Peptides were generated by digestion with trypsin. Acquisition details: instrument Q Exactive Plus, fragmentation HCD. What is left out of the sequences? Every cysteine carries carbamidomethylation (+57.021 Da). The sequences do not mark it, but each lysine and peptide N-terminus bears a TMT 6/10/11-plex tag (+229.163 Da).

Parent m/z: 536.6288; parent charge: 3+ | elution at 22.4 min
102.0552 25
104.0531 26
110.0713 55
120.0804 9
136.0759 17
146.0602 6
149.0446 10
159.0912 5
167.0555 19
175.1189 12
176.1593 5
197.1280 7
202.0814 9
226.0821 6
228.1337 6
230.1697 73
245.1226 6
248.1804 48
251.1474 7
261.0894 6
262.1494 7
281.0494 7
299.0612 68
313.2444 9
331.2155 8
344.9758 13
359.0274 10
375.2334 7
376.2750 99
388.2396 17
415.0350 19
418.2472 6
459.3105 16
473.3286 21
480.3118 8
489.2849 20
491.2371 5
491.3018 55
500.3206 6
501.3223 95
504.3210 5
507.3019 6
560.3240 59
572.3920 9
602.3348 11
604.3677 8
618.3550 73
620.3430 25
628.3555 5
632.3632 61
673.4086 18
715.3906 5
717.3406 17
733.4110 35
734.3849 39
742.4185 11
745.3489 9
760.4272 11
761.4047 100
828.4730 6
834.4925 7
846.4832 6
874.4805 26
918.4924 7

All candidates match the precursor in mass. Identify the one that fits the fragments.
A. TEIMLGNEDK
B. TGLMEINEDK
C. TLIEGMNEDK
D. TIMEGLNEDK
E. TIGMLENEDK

Candidate B: TGLMEINEDK. b and y ions that find a matching peak: 6 for A, 10 for B, 6 for C, 7 for D and 8 for E.

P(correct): 0.99
Labelled peaks:
761.4047  b5+
376.2750  y1+
501.3223  b3+
230.1697  cleaved tag
632.3632  b4+
491.3018  y2+
734.3849  y4+
733.4110  a5+
104.0531  Imm-M
874.4805  b6+
102.0552  Imm-E
620.3430  y3+
473.3286  a3+
388.2396  b2+
602.3348  y3-H2O+
331.2155  b1+
604.3677  a4+
261.0894  int(ME)
228.1337  int(IN)